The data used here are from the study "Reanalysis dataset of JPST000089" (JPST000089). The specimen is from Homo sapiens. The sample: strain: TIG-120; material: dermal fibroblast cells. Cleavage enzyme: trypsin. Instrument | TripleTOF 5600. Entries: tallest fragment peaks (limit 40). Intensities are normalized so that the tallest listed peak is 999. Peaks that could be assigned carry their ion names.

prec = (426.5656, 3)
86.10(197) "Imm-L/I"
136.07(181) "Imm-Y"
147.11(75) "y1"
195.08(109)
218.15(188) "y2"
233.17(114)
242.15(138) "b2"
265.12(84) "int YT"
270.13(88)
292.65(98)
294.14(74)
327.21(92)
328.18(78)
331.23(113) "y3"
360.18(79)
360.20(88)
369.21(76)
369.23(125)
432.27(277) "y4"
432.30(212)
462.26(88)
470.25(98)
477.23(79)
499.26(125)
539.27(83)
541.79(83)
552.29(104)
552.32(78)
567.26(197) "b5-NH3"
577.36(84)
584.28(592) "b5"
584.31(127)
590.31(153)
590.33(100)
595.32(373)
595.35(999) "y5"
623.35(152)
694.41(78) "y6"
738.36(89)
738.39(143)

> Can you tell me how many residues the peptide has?
11 residues in total.

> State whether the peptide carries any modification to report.
No reportable modification.

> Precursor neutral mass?
(m/z − 1.00728) × 3 = 1276.675 Da.

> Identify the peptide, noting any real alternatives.
LQNNNVYTIAK - very high, 99%

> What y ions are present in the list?
y1, y2, y3, y4, y5 and y6.

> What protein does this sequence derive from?
AP-2 complex subunit beta (AP2B1, P63010), residues 868 to 878.